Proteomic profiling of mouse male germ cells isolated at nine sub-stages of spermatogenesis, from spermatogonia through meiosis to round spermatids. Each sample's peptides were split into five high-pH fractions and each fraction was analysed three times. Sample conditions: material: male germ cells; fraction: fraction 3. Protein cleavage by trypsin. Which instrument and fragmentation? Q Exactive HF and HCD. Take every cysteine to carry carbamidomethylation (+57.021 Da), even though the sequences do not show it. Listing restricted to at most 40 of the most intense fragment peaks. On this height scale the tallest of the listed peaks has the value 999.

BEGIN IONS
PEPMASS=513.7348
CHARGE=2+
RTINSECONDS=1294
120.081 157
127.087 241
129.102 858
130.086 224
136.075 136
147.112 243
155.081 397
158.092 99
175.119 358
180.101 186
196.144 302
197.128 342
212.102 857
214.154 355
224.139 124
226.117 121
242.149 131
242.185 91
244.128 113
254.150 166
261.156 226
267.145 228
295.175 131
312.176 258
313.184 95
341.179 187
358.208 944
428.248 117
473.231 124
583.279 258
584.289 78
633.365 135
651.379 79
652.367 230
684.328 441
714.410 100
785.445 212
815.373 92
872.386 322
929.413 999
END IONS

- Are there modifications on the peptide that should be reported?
  Negative.

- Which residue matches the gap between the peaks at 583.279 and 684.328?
  The match is threonine (T): gap 101.049, residue mass 101.048.

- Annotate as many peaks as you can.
  y1 +R at 175.119, y5 at 583.279, y6 +T at 684.328, y7 +M at 815.373, y8 +G at 872.386, y9 +G at 929.413, b2 +PG at 155.081, b3 +G at 212.102, y1-NH3 at 158.092, a2 at 127.087, immonium Y at 136.075

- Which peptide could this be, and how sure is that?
  - PGGMTSTYGR (0.99)

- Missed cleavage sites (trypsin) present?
  Zero missed sites.

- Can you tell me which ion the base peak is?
  The signal at m/z 929.413 is annotated y9: the last 9 residues (GGMTSTYGR), charge 1+.

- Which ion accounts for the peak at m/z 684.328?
  The annotation at m/z 684.328 is y6, which stands for the last 6 residues (TSTYGR), charge 1+.